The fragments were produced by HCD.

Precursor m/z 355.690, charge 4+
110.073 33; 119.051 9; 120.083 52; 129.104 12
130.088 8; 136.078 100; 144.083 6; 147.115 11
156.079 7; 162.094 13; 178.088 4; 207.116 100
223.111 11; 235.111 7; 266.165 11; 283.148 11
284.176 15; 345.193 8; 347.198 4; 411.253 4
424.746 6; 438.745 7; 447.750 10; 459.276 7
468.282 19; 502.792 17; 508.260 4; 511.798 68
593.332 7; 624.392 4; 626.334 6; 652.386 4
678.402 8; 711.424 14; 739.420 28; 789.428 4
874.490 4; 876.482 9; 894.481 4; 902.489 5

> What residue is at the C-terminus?
Lysine, K.

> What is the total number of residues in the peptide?
The peptide is 12 residues long.

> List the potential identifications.
SFYSTRPPSIHK [secure, 99%]

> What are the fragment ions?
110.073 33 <imm(H)>; 119.051 9 <none>; 120.083 52 <imm(F)>; 129.104 12 <y1-H2O>
130.088 8 <y1-NH3>; 136.078 100 <imm(Y)>; 144.083 6 <none>; 147.115 11 <y1>
156.079 7 <none>; 162.094 13 <none>; 178.088 4 <none>; 207.116 100 <a2>
223.111 11 <none>; 235.111 7 <b2>; 266.165 11 <y2-H2O>; 283.148 11 <none>
284.176 15 <y2>; 345.193 8 <int STR>; 347.198 4 <none>; 411.253 4 <none>
424.746 6 <none>; 438.745 7 <none>; 447.750 10 <none>; 459.276 7 <y8-H2O 2+>
468.282 19 <y8 2+>; 502.792 17 <y9-H2O 2+>; 508.260 4 <int YSTR>; 511.798 68 <y9 2+>
593.332 7 <y10 2+>; 624.392 4 <none>; 626.334 6 <none>; 652.386 4 <none>
678.402 8 <y6>; 711.424 14 <none>; 739.420 28 <none>; 789.428 4 <none>
874.490 4 <none>; 876.482 9 <none>; 894.481 4 <none>; 902.489 5 <none>